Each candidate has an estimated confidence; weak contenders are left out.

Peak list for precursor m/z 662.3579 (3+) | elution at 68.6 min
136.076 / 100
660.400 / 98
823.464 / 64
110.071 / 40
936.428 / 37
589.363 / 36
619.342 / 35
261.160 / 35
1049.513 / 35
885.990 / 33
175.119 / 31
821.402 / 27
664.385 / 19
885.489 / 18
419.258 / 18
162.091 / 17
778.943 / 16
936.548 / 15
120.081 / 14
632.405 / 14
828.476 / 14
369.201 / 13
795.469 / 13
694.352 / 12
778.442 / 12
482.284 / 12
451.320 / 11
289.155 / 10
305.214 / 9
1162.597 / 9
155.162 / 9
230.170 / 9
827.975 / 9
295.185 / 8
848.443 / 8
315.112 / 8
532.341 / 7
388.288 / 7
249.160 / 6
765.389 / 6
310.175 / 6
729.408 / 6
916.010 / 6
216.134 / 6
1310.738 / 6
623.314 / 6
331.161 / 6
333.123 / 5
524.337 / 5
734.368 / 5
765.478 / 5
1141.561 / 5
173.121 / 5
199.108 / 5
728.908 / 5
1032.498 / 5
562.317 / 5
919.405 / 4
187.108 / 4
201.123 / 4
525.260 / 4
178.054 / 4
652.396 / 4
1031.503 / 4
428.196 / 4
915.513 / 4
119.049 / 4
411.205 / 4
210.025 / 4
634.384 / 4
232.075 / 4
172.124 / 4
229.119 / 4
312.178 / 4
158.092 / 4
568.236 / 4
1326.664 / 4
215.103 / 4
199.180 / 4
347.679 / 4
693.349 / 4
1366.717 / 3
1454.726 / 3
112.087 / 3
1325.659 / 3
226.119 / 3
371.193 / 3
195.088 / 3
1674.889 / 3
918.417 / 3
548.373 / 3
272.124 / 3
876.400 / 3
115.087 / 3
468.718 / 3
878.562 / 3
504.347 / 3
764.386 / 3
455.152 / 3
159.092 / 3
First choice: [+304.2071]-NLGAYIIDSDHLGHR
Reliability: 0.99
Modified residues: a TMTpro tag on the N-terminus; Formula: C81[13C]7H138N24[15N]2O26; Source protein: Bifunctional coenzyme A synthase (Coasy, Q9DBL7); Position in protein: 379-393; Measured neutral mass: 1984.052 Da
Fragment matches:
- y1 +R, 175.12
- y2 +H, 312.18
- y3 +G, 369.20
- y4 +L, 482.28
- y5 +H, 619.34
- y5++, 310.18
- y6 +D, 734.37
- y7 +S, 821.40
- y7++, 411.21
- y8 +D, 936.43
- y8++, 468.72
- y9 +I, 1049.51
- y9++, 525.26
- y10 +I, 1162.60
- y11 +Y, 1325.66
- b1 +[+304.2071]-N, 419.26
- b2 +L, 532.34
- b3 +G, 589.36
- b4 +A, 660.40
- b5 +Y, 823.46
- b6 +I, 936.55
- b10, 1366.72
- y1-NH3, 158.09
- y8-H2O, 918.42
- y8-NH3, 919.41
- y9-H2O, 1031.50
- a2, 504.35
- a4, 632.41
- a5, 795.47
- internal-GH, 195.09
- internal-ID-CO, 201.12
- internal-ID, 229.12
- internal-DSDH, 455.15
- immonium H, 110.07
- immonium R-NH3, 112.09
- immonium Y, 136.08
- whole tag, 305.21
- y9-H2O M+1, 1032.50
- y11 M+1, 1326.66

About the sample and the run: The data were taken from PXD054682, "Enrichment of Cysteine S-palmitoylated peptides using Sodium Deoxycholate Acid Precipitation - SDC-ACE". Organisms in this study: Acyrthosiphon pisum and Mus musculus. Sample conditions: material: tissue membrane protein fraction (pooled TMT mix of six tissues); tmt channels: kidney, heart, brain, liver, brown adipose tissue, white adipose tissue (2 replicates each), tissue mixture; extract: SDC-ACE enriched de-palmitoylated peptides; method: TMTpro labelling, high pH RP fractionation, Orbitrap Exploris 480, HCD; fraction: high pH fraction 05. Digest: trypsin. Fragment ions were generated by HCD.